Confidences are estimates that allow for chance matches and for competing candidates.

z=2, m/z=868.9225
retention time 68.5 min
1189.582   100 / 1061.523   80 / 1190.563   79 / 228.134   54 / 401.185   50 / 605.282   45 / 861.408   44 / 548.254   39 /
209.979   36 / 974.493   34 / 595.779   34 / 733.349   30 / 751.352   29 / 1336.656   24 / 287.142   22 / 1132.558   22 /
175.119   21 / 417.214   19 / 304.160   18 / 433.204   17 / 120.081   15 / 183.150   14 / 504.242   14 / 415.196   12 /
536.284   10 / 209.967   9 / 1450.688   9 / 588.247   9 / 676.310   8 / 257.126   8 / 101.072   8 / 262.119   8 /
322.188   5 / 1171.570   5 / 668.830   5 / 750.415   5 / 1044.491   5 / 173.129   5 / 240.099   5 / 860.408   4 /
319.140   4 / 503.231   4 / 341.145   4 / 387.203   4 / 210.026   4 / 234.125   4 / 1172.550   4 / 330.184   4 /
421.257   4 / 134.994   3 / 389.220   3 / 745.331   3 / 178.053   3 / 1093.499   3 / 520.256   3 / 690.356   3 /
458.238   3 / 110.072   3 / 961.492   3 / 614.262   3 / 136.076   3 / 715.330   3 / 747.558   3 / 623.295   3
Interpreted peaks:
175.119 y1
304.160 y2
433.204 y3
504.242 y4
733.349 y6
861.408 y7
974.493 y8
1061.523 y9
1189.582 y11
1336.656 y12
668.830 y12++
1450.688 y13
287.142 b2
401.185 b3
548.254 b4
605.282 b5
676.310 b6
1132.558 b10
415.196 y3-H2O
715.330 y6-H2O
1044.491 y9-NH3
1171.570 y11-H2O
1172.550 y11-NH3
588.247 b5-NH3
745.331 b7-H2O
520.256 a4
860.408 precursor-NH3++
228.134 int. LN
234.125 int. NF-CO
257.126 int. QQ
262.119 int. NF
319.140 int. NFG
101.072 imm. Q
120.081 imm. F
ID: [+42.0106]-MLNFGASLQQTAEER 99%
Precursor mass error: +6.0 ppm
Explained intensity: 70%
Backbone bonds with an ion: 13 of 14
Organism: Homo sapiens
Neutral mass: 1735.830 Da
Residues the ladder does not order: M1-L2

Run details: Origin (species): Homo sapiens. Sample conditions: strain: U2OS; material: cells; method: Q Exactive HF; fraction: F4. Digestion was done with trypsin. MS/MS fragmentation: HCD.